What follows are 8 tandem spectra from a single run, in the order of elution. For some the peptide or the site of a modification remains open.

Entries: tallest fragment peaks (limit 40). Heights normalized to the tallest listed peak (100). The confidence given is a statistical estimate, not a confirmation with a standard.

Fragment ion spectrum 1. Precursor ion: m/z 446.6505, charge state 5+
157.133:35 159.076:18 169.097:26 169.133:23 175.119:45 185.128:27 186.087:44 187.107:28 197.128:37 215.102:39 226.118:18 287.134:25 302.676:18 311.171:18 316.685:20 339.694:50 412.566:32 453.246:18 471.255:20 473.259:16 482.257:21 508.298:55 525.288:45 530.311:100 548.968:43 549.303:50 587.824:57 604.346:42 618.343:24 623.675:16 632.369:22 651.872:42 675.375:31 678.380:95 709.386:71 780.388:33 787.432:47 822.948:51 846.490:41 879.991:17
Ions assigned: a2 = 157.133; int TG = 159.076; y1 = 175.119; b2 = 185.128; int GQ = 186.087; int VD-CO = 187.107; int VD = 215.102; int QP = 226.118; int TGQ = 287.134; b5-H2O = 453.246; b5 = 471.255; y12+++ = 473.259; y4 = 508.298; y14+++ = 525.288; y9++ = 530.311; y15+++ = 548.968; y15+++ isotope = 549.303; y10++ = 587.824; y11++ = 651.872; y12++ = 709.386; y14++ = 787.432; y15++ = 822.948; y7 = 846.490
Suggested sequence: IATGQIAGVDKDGRPLQPHVR via the M+1 peak [very likely]
Formula: C96H162N32O29 | Intensity explained: 64%

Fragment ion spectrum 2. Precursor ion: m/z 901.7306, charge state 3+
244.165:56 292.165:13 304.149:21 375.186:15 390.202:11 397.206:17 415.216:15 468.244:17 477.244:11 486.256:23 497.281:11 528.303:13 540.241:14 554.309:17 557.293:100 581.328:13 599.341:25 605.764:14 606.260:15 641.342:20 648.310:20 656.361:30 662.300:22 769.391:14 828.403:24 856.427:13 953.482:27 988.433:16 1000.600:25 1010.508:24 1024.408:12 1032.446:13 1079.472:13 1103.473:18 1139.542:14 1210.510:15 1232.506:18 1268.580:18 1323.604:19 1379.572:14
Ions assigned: y2 = 244.165; b2 = 292.165; int IFE = 390.202; b9++ = 540.241; y5 = 557.293; b10++ = 605.764; b10++ isotope = 606.260; y6 = 656.361; b11++ = 662.300; y8 = 828.403; y9 = 988.433; b9 = 1079.472; y10 = 1103.473; b10 = 1210.510; y11 = 1232.506; b11 = 1323.604; y12 = 1379.572
Suggested sequence: YKDSAQRDDMIFEDC(+57.02)GDVPSEPK via the M+1 peak [very likely]
Formula: C113H172N30O43S2 | Intensity explained: 51%

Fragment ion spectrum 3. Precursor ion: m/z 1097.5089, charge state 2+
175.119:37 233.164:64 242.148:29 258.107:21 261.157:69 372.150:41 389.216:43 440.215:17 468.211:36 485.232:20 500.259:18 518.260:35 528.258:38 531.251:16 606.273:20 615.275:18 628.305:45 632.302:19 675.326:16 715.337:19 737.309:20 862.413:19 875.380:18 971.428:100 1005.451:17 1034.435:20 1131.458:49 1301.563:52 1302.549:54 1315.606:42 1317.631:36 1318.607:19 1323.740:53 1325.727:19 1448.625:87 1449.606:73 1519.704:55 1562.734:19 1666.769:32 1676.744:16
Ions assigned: a2 = 233.164; int IQ = 242.148; int QE = 258.107; b2 = 261.157; int QEN = 372.150; b3 = 389.216; int IQEN = 485.232; b4-H2O = 500.259; b4 = 518.260; y5 = 606.273; b5-NH3 = 615.275; b5 = 632.302; y6 = 737.309; y8 = 971.428; y9 = 1131.458; y11 = 1301.563; y12 = 1448.625
Suggested sequence: FIQENIFGIC(+57.02)PHMTEDNK via the M+1 peak [very likely]
Formula: C96H145N25O30S2 | Intensity explained: 50%

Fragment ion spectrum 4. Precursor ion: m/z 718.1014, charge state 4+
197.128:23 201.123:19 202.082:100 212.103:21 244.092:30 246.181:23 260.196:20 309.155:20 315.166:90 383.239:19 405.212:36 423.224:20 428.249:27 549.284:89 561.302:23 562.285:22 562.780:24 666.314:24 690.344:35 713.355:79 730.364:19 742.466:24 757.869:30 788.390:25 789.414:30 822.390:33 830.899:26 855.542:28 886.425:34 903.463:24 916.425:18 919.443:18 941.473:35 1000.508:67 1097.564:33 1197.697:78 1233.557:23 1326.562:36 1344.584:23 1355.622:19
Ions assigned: b2 = 202.082; int PN = 212.103; y2 = 246.181; int PPN = 309.155; b3 = 315.166; b4 = 428.249; y9++ = 549.284; y4 = 561.302; b9++ = 562.285; y5 = 690.344; precursor-H2O++++ = 713.355; b12++ = 757.869; y6 = 789.414; b13++ = 822.390; b14++ = 886.425; y7 = 903.463; y8 = 1000.508; y9 = 1097.564
Suggested sequence: SNILWDKEHIYDEQPPNVEEWVK via the M+1 peak [very likely]
Formula: C131H190N32O41 | Intensity explained: 57%

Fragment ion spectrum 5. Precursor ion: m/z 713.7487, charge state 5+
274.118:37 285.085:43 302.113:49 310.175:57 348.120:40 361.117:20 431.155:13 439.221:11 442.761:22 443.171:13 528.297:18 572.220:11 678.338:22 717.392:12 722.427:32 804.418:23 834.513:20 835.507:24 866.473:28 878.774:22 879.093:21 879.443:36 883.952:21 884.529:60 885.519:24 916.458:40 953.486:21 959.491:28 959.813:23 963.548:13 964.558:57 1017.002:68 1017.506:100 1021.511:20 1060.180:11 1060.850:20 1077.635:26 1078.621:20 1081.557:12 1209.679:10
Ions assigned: y2 = 310.175; int MND = 361.117; int DWE = 431.155; y3 = 439.221; y16+++ = 678.338; y21+++ = 878.774; y22+++ = 916.458; y23+++ = 959.491; y16++ = 1017.002; y16++ isotope = 1017.506; y24+++ = 1021.511
Suggested sequence: TVWDWELMNDIKPIWQRPSKEVEEDEYK via the M+1 peak [likely] or TVWDWELMN(+0.98)DIKPIWQRPSKEVEEDEYK [long shot]

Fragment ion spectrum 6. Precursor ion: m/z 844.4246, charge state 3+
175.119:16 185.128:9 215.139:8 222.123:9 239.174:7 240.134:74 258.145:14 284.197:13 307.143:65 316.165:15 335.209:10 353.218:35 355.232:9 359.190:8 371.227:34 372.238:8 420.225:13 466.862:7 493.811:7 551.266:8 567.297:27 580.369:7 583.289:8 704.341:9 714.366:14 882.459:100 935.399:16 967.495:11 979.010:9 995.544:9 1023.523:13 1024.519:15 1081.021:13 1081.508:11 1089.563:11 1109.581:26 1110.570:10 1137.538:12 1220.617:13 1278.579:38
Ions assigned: int LT = 215.139; b2-H2O = 240.134; b2 = 258.145; y2 = 307.143; int PAF = 316.165; b3-H2O = 353.218; b3 = 371.227; y3 = 420.225; y4 = 567.297; y5 = 714.366; y7 = 882.459; y8 = 995.544; y9 = 1109.581
Suggested sequence: EKLTELMFEHYNIPAFFLC(+57.02)K via the M+1 peak [very likely] or EKLTELMFEHYN(+0.98)IPAFFLC(+57.02)K [long shot]
Formula: C119H176N26O31S2 | Intensity explained: 59%

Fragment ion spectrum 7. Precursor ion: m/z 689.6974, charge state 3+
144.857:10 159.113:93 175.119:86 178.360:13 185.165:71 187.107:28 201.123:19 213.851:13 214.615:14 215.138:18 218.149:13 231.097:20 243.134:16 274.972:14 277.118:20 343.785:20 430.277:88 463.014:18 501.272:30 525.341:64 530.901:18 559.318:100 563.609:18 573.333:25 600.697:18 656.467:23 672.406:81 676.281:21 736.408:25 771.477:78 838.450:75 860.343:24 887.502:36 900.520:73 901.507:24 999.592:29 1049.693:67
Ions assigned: a2 = 159.113; y1 = 175.119; b2 = 187.107; int TL = 215.138; int LE = 243.134; y4 = 430.277; y5 = 559.318; y6 = 672.406; y7 = 771.477; y8 = 900.520; y9 = 999.592
Suggested sequence: SVDPENNPTLVEVLEGVVR via the M+1 peak [very likely]
Formula: C89H148N24O32 | Intensity explained: 49%

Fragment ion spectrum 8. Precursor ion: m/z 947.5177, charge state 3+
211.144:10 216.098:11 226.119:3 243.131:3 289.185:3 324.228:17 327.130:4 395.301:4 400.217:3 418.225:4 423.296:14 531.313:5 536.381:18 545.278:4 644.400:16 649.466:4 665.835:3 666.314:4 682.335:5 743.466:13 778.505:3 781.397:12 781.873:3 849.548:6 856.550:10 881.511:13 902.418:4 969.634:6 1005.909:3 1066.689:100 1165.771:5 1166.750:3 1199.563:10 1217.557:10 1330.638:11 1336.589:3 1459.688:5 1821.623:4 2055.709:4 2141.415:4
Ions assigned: int PL = 211.144; int TN = 216.098; int LE = 243.131; y3 = 289.185; int PLL = 324.228; y4-H2O = 400.217; y4 = 418.225; int VPLL = 423.296; y5 = 531.313; int PLLVL = 536.381; b5 = 545.278; y6 = 644.400; int PLLVLI = 649.466; b12++ = 665.835; b6 = 682.335; y7 = 743.466; b7 = 781.397; y8 = 856.550; y9 = 969.634; y10 = 1066.689; y11 = 1165.771; b11-H2O = 1199.563; b11 = 1217.557; b12 = 1330.638; b13 = 1459.688
Suggested sequence: KAVMDHVSDSFLETNVPLLVLIEAAK via the M+1 peak [very likely]
Formula: C128H211N31O39S | Intensity explained: 82%

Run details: Organism: Homo sapiens. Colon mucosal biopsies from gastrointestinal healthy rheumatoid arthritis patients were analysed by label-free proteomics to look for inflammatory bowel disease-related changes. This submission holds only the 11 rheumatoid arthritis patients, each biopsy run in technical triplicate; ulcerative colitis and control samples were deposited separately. Digestion enzyme: trypsin. Ion dissociation was performed by HCD.